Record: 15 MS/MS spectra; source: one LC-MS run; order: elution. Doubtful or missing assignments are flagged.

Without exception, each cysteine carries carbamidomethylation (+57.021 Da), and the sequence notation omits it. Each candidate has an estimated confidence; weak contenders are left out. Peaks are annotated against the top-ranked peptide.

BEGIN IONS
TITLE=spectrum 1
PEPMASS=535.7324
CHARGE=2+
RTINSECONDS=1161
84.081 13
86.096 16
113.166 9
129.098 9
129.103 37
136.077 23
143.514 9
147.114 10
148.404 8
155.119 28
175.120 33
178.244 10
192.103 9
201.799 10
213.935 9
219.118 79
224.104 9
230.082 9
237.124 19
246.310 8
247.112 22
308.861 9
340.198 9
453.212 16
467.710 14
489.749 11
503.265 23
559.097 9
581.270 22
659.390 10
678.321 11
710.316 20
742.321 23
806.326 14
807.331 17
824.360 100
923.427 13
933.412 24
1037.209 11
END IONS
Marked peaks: 136.077 (immonium Y); 175.120 (y1); 219.118 (a2); 247.112 (b2); 453.212 (y3); 581.270 (y4); 710.316 (y5); 807.331 (y6-NH3); 824.360 (y6); 923.427 (y7)
First choice: M[Oxidation]VNEQYDR
Estimated probability: 0.99
Calculated mass: 1069.4499 Da
Explained intensity: 47%
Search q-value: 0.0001
Species: Prevotella intermedia
Precursor neutral mass: 1069.450 Da

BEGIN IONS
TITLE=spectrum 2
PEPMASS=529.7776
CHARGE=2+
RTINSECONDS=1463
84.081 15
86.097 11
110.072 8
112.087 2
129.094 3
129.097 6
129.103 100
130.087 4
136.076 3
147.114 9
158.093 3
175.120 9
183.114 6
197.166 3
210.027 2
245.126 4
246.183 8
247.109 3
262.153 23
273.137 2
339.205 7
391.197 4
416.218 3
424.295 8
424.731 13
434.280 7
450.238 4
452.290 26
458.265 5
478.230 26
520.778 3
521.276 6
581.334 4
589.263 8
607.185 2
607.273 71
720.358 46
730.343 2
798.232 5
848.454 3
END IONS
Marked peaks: 84.081 (immonium K-NH3); 86.097 (immonium L/I); 129.103 (y1-H2O); 130.087 (y1-NH3); 136.076 (immonium Y); 147.114 (y1); 450.238 (b4); 520.778 (precursor-H2O++); 521.276 (precursor-NH3++)
First choice: KYTGSFIDK
Estimated probability: 0.90
Calculated mass: 1057.5444 Da
Explained intensity: 32%
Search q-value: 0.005
Precursor neutral mass: 1057.541 Da

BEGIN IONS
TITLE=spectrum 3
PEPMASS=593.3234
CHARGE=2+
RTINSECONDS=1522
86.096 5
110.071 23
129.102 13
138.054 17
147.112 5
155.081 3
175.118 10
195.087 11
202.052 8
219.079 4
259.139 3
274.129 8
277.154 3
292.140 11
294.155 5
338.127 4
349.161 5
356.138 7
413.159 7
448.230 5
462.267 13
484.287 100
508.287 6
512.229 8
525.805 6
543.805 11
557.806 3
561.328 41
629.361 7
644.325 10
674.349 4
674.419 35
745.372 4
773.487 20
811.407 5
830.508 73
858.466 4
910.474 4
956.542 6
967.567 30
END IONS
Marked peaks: 86.096 (immonium L/I); 110.071 (immonium H); 155.081 (b2-CH4SO); 175.118 (y1); 195.087 (internal HG); 219.079 (b2); 259.139 (y2-NH3); 292.140 (b3-CH4SO); 294.155 (internal HGV); 338.127 (b3-H2O); 349.161 (b4-CH4SO); 356.138 (b3); 413.159 (b4); 448.230 (b5-CH4SO); 462.267 (y4); 484.287 (y9++); 512.229 (b5); 525.805 (y10-CH4SO++); 557.806 (y10++); 561.328 (precursor-CH4SO++); 674.419 (y6); 773.487 (y7); 811.407 (b8); 830.508 (y8); 910.474 (b9); 967.567 (y9)
First choice: AM[Oxidation]HGVLVSVTR
Estimated probability: 0.99
Calculated mass: 1184.6336 Da
Explained intensity: 81%
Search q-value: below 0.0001
Species: Prevotella intermedia
Precursor neutral mass: 1184.632 Da

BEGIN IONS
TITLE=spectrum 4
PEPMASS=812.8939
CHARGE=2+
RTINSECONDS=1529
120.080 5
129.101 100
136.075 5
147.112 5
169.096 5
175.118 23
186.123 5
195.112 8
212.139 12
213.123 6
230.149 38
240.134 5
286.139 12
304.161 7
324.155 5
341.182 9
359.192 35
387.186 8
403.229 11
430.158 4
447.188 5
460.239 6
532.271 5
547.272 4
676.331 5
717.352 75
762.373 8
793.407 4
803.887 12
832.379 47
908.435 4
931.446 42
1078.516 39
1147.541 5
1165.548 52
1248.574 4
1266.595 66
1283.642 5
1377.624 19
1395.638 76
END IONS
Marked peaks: 120.080 (immonium F); 175.118 (y1); 212.139 (b2-H2O); 213.123 (b2-NH3); 230.149 (b2); 304.161 (y2); 341.182 (b3-H2O); 359.192 (b3); 403.229 (y3); 430.158 (internal DGQE); 460.239 (b4); 532.271 (y4); 547.272 (b5); 676.331 (b6-H2O); 717.352 (y6); 762.373 (y13++); 793.407 (b7); 803.887 (precursor-H2O++); 832.379 (y7); 908.435 (b8); 931.446 (y8); 1078.516 (y9); 1147.541 (y10-H2O); 1165.548 (y10); 1248.574 (y11-H2O); 1266.595 (y11); 1377.624 (y12-H2O); 1395.638 (y12)
First choice: TKETSFVDGQEVER
Estimated probability: 0.99
Calculated mass: 1623.7740 Da
Explained intensity: 79%
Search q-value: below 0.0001
Precursor neutral mass: 1623.773 Da

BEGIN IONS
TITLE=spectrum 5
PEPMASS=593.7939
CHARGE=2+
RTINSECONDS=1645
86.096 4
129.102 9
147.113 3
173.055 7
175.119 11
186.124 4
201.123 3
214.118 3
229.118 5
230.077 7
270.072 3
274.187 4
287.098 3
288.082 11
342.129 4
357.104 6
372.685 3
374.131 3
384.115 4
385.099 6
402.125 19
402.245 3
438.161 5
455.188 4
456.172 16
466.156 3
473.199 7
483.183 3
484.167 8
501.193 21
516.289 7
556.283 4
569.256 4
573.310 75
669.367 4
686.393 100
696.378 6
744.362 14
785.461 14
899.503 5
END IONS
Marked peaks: 86.096 (immonium L/I); 173.055 (b2); 175.119 (y1); 186.124 (internal NV-CO); 214.118 (internal NV); 230.077 (internal DN); 270.072 (b3-H2O); 274.187 (y2); 287.098 (internal GDN); 288.082 (b3); 374.131 (a4); 384.115 (b4-H2O); 385.099 (b4-NH3); 402.125 (b4); 402.245 (y3); 473.199 (a5); 483.183 (b5-H2O); 484.167 (b5-NH3); 501.193 (b5); 516.289 (y4); 556.283 (y5-NH3); 573.310 (y5); 669.367 (y6-NH3); 686.393 (y6); 785.461 (y7); 899.503 (y8)
First choice: DGDNVIGNQVR
Estimated probability: 0.99
Calculated mass: 1185.5738 Da
Explained intensity: 80%
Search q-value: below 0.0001
Species: Prevotella intermedia
Precursor neutral mass: 1185.573 Da

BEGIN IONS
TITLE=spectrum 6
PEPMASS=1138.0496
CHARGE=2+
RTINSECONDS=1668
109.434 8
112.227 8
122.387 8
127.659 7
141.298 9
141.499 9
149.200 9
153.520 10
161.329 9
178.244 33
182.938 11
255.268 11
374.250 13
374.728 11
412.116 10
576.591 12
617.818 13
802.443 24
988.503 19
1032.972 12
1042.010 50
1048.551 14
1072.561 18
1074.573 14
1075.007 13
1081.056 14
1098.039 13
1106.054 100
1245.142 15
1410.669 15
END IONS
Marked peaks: 374.250 (y3); 802.443 (y7); 988.503 (y9); 1106.054 (precursor-CH4SO++)
First choice: DQQVRPSM[Oxidation]ITDADVEAEARK
Estimated probability: 0.60
Precursor neutral mass: 2274.085 Da

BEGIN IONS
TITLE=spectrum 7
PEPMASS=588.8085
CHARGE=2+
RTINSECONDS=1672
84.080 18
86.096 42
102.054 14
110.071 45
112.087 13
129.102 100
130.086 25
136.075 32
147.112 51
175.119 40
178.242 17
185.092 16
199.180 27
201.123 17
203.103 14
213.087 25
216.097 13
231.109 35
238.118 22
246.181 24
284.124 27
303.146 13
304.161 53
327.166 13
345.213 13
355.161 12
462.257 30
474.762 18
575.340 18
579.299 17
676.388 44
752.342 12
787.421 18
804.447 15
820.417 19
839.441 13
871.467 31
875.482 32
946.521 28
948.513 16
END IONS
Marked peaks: 84.080 (immonium K-NH3); 86.096 (immonium L/I); 102.054 (a1); 129.102 (y1-H2O); 130.086 (y1-NH3); 147.112 (y1); 201.123 (internal LS); 203.103 (a2); 213.087 (b2-H2O); 246.181 (y2); 284.124 (b3-H2O); 355.161 (b4-H2O); 462.257 (y4); 575.340 (y5); 676.388 (y6); 787.421 (y7-NH3); 804.447 (y7); 875.482 (y8); 946.521 (y9)
First choice: ETAAQTLSEVK
Estimated probability: 0.99
Calculated mass: 1175.6034 Da
Explained intensity: 54%
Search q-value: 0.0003
Precursor neutral mass: 1175.602 Da

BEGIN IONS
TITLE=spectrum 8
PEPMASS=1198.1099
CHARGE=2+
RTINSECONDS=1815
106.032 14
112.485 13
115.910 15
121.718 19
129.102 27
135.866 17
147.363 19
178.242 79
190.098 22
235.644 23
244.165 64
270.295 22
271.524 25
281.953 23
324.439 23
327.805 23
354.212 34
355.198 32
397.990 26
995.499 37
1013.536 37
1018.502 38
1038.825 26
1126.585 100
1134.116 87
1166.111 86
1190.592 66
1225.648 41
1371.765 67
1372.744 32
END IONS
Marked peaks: 129.102 (y1-H2O); 244.165 (y2); 354.212 (y3-H2O); 355.198 (y3-NH3); 1018.502 (y11); 1126.585 (y13-CH4SO); 1166.111 (precursor-CH4SO++); 1190.592 (y13); 1225.648 (y14-CH4SO)
First choice: KVGGDNM[Oxidation]KLFVTAGLGGM[Oxidation]SGAQPK
Estimated probability: 0.60
Precursor neutral mass: 2394.205 Da

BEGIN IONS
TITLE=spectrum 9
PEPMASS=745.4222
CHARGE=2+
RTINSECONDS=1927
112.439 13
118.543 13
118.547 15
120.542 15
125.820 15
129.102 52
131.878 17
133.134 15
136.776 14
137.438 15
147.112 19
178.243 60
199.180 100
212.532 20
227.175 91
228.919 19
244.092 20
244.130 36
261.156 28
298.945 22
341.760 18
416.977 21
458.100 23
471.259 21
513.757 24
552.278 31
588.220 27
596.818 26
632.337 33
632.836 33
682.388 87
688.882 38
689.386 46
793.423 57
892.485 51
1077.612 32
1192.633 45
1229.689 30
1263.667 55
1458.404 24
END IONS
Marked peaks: 129.102 (y1-H2O); 147.112 (y1); 199.180 (a2); 227.175 (b2); 244.092 (internal ADG); 244.130 (y2-NH3); 261.156 (y2); 552.278 (y5); 596.818 (y11++); 632.337 (y12++); 632.836 (y12++ isotope); 688.882 (y13++); 689.386 (y13++ isotope); 793.423 (y7); 892.485 (y8); 1077.612 (y10); 1192.633 (y11); 1229.689 (b12); 1263.667 (y12)
First choice: ILADGKVLQGSFNK
Estimated probability: 0.99
Calculated mass: 1488.8300 Da
Explained intensity: 62%
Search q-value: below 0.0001
Precursor neutral mass: 1488.830 Da

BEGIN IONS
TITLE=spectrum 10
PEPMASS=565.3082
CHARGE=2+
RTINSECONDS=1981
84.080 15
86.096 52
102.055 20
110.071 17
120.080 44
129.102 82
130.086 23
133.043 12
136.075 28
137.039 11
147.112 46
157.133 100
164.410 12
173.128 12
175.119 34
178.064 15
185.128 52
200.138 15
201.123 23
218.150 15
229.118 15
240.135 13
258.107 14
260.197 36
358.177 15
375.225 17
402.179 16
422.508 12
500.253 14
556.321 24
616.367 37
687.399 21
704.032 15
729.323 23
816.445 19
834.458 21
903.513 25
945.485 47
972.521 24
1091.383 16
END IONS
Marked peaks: 84.080 (immonium K-NH3); 86.096 (immonium L/I); 102.055 (immonium E); 129.102 (y1-H2O); 130.086 (y1-NH3); 147.112 (y1); 157.133 (a2); 185.128 (b2); 201.123 (internal ID-CO); 229.118 (internal ID); 258.107 (internal EAG); 260.197 (y2); 375.225 (y3); 616.367 (y6); 687.399 (y7); 816.445 (y8); 945.485 (y9)
First choice: AIEEAGAIDLK
Estimated probability: 0.99
Calculated mass: 1128.6027 Da
Explained intensity: 59%
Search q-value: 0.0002
Precursor neutral mass: 1128.602 Da

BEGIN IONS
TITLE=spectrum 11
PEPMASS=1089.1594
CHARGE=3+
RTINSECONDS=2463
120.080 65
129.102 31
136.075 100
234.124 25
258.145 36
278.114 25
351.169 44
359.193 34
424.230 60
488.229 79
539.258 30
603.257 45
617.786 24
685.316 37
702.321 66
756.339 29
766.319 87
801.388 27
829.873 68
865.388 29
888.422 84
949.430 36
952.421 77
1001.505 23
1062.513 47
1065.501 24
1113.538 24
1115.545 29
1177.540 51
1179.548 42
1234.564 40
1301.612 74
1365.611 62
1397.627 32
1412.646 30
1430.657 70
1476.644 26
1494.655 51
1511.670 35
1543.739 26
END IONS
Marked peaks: 120.080 (immonium F); 129.102 (y1-H2O); 136.075 (immonium Y); 258.145 (b3); 278.114 (internal YN); 351.169 (y3); 359.193 (b4); 424.230 (y4-CH4SO); 488.229 (y4); 539.258 (y5-CH4SO); 603.257 (y5); 617.786 (b12++); 702.321 (y6-CH4SO); 756.339 (b14++); 766.319 (y6); 801.388 (y7-CH4SO); 829.873 (b15++); 865.388 (y7); 888.422 (y8-CH4SO); 949.430 (b9); 952.421 (y8); 1001.505 (y9-CH4SO); 1062.513 (b10); 1065.501 (y9); 1113.538 (b11-CH4SO); 1115.545 (y10-CH4SO); 1177.540 (b11); 1179.548 (y10); 1234.564 (b12); 1301.612 (y12-CH4SO); 1365.611 (y12); 1397.627 (b13); 1430.657 (y13-CH4SO); 1476.644 (y13-H2O); 1494.655 (y13); 1511.670 (b14); 1543.739 (y14-CH4SO)
First choice: SGITGEKM[Oxidation]ELDGYNFIEGENLSVYDHM[Oxidation]GK
Estimated probability: 0.99
Calculated mass: 3264.4591 Da
Explained intensity: 95%
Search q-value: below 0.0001
Species: Prevotella intermedia
Precursor neutral mass: 3264.456 Da

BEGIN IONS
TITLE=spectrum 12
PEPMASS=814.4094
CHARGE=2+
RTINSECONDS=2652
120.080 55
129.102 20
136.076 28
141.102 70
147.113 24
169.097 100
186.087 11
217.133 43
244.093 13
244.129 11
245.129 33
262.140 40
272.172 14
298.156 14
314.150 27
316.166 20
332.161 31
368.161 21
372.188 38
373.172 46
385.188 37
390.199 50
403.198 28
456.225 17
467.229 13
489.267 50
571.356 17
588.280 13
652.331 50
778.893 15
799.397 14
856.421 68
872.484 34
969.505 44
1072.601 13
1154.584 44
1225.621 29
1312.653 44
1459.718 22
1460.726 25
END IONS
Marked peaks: 120.080 (immonium F); 129.102 (y1-H2O); 136.076 (immonium Y); 141.102 (a2); 147.113 (y1); 169.097 (b2); 186.087 (internal GQ); 217.133 (internal PF-CO); 244.093 (internal QD); 244.129 (y2-H2O); 245.129 (internal PF); 262.140 (y2); 298.156 (b3-H2O); 314.150 (internal PFS-H2O); 316.166 (b3); 332.161 (internal PFS); 368.161 (internal GFY); 372.188 (y3-H2O); 373.172 (y3-NH3); 385.188 (b4-H2O); 390.199 (y3); 403.198 (b4); 456.225 (b5-H2O); 467.229 (internal GFYV); 489.267 (y4); 588.280 (internal PFSAGQ); 652.331 (y5); 778.893 (y14++); 799.397 (y6); 856.421 (y7); 969.505 (y8); 1154.584 (y10); 1225.621 (y11); 1312.653 (y12); 1459.718 (y13); 1460.726 (y13 isotope)
First choice: APFSAGQLGFYVQDK
Estimated probability: 0.99
Calculated mass: 1626.8042 Da
Explained intensity: 94%
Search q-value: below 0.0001
Precursor neutral mass: 1626.804 Da

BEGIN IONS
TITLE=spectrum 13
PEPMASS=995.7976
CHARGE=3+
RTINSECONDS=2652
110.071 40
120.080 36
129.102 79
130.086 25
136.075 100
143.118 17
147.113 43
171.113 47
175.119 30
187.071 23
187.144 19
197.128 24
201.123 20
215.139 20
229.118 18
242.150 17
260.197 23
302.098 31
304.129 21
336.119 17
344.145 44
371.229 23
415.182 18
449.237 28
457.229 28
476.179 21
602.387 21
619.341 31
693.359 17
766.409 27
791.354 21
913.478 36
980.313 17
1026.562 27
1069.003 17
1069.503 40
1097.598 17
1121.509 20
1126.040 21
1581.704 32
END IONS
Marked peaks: 110.071 (immonium H); 129.102 (y1-H2O); 130.086 (y1-NH3); 136.075 (immonium Y); 143.118 (a2); 147.113 (y1); 171.113 (b2); 260.197 (y2); 302.098 (internal GED); 336.119 (internal DGY); 344.145 (internal IDD); 371.229 (y3-NH3); 415.182 (b4); 457.229 (internal IDDI); 602.387 (y5); 791.354 (y13++); 1069.003 (y18++); 1069.503 (y18++ isotope); 1121.509 (y9); 1581.704 (y13)
First choice: IGEDGYTIDDILVHDAHCEDDTLQLK
Estimated probability: 0.90
Calculated mass: 2984.3709 Da
Explained intensity: 59%
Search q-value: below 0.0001
Precursor neutral mass: 2984.371 Da

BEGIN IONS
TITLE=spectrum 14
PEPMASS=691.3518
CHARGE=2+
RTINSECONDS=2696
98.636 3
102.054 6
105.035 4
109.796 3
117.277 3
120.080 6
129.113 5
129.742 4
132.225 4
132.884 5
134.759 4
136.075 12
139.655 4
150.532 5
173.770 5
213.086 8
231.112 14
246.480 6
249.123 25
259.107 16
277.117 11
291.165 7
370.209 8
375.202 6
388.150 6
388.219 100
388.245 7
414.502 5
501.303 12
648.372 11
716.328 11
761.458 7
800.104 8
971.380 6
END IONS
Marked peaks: 102.054 (a1); 120.080 (immonium F); 249.123 (a2); 259.107 (b2-H2O); 277.117 (b2); 291.165 (y3); 370.209 (y4-H2O); 375.202 (internal NLF); 388.150 (b3-H2O); 388.219 (y4); 501.303 (y5); 648.372 (y6); 716.328 (b6-H2O); 761.458 (y7)
First choice: EFETNLFIPGSK
Estimated probability: 0.99
Calculated mass: 1380.6925 Da
Explained intensity: 67%
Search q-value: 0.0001
Species: Prevotella intermedia
Precursor neutral mass: 1380.689 Da

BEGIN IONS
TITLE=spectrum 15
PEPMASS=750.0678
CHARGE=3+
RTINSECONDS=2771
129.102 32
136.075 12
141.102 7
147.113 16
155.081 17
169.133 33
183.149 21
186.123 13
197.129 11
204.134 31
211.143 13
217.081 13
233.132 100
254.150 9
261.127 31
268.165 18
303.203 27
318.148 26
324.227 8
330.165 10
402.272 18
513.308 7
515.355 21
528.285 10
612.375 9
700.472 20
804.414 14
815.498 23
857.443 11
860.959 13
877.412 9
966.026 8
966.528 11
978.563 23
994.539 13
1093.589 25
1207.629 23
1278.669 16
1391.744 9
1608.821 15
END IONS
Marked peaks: 129.102 (y1-H2O); 136.075 (immonium Y); 147.113 (y1); 155.081 (internal GP); 183.149 (internal PI-CO); 186.123 (y2-H2O); 197.129 (b2-CH4SO); 204.134 (y2); 211.143 (internal PI); 217.081 (internal SE); 233.132 (a2); 254.150 (b3-CH4SO); 261.127 (b2); 268.165 (internal IGP); 303.203 (y3); 318.148 (b3); 324.227 (internal PII); 330.165 (internal ISE); 402.272 (y4); 515.355 (y5); 528.285 (b5); 700.472 (y7); 804.414 (y15++); 815.498 (y8); 857.443 (b8); 860.959 (y16++); 966.026 (y18++); 966.528 (y18++ isotope); 978.563 (y9); 994.539 (y19++); 1093.589 (y10); 1207.629 (y11); 1278.669 (y12); 1391.744 (y13)
First choice: M[Oxidation]IGPIISELANDYDGKIVVGK
Estimated probability: 0.99
Calculated mass: 2247.1821 Da
Explained intensity: 89%
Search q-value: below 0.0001
Species: Prevotella intermedia
Precursor neutral mass: 2247.182 Da

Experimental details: Sample from Prevotella intermedia ATCC 25611 = DSM 20706. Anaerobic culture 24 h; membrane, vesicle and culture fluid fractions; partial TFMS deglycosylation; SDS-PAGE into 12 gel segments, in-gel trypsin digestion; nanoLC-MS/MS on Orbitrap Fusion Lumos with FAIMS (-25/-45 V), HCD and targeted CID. Sample details: strain: ATCC 25611; medium: brain-heart infusion and tryptic soy broth with hemin, vitamin K and cysteine; time: 24 h growth. Digestion: trypsin. Spectra from Orbitrap Fusion Lumos.